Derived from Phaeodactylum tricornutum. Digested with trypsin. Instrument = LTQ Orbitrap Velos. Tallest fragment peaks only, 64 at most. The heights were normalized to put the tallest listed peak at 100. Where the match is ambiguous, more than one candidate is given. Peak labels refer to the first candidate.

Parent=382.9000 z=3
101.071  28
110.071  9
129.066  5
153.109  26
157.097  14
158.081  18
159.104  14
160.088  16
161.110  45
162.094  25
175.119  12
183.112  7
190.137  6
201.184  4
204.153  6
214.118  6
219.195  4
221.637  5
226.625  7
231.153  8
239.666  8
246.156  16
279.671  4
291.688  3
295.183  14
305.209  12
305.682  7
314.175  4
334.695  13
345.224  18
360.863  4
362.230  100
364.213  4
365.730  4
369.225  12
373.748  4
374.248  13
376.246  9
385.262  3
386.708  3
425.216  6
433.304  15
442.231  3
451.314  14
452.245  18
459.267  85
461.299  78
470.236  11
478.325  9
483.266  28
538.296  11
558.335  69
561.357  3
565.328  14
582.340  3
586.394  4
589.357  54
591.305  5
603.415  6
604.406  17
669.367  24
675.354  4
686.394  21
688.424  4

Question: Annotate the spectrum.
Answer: 362.23: b1 | 459.27: y4 | 461.30: b2 | 558.34: y5 | 589.36: b3 | 101.07: Imm-Q | 669.37: y6-17 | 686.39: y6 | 345.22: y3 | 246.16: y2 | 433.30: a2 | 175.12: y1 | 214.12: internal VN | 688.42: b4 | 279.67: y5^2

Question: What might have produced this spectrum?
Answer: [+304.2054]-GVQVNVAR
Reliability: 99%
Other candidates: none in contention

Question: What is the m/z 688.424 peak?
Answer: The ion b4 gives the peak at m/z 688.424; it corresponds to the first 4 residues (GVQV), charge 1+.

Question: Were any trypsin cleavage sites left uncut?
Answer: No missed sites.